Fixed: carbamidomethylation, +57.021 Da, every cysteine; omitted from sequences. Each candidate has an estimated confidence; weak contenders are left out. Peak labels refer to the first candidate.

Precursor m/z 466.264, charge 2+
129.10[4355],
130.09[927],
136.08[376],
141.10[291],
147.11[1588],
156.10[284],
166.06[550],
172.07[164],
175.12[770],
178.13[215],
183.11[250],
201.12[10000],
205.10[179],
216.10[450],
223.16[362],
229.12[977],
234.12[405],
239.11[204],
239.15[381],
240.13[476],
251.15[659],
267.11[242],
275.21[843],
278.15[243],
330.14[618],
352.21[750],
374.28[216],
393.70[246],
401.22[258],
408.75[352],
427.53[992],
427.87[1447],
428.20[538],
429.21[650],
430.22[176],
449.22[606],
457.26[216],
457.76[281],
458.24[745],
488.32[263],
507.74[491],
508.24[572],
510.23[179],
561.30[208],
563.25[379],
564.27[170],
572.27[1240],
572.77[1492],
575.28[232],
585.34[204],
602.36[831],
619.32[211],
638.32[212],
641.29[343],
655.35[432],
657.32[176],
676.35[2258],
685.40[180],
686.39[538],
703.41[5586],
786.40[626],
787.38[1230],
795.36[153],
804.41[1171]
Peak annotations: 129.10 -> y1-H2O | 130.09 -> y1-NH3 | 147.11 -> y1 | 201.12 -> a2 | 216.10 -> internal-TN | 229.12 -> b2 | 275.21 -> y2 | 352.21 -> y6^2 | 374.28 -> y3 | 408.75 -> y7^2 | 429.21 -> internal-TNNV | 457.26 -> parent-H2O^2 | 488.32 -> y4 | 585.34 -> y5-NH3 | 602.36 -> y5 | 657.32 -> b6 | 685.40 -> y6-H2O | 686.39 -> y6-NH3 | 703.41 -> y6
Top candidate: DITNNVKK
Confidence in the match: 99%
PTMs: none; Calculated mass: 930.5134 Da; Backbone bonds with an ion: 7 of 7; Source protein: Apolipoprotein Ba (apoba, A0A8C4DSJ0); Species: Dicentrarchus labrax; Measured neutral mass: 930.513 Da; Residues the ladder does not order: none
Probably co-isolated: KQGGLGNMK/2 at m/z 466.75, with 278.15 -> y2 | 619.32 -> y6 | 655.35 -> b7 | 676.35 -> y7 | 786.40 -> b8 | 804.41 -> y8

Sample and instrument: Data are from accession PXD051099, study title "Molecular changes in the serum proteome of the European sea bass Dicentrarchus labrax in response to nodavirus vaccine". The analysed material came from Dicentrarchus labrax. Sample details: material: blood serum. Proteins were proteolysed with trypsin. Run on Orbitrap Exploris 480.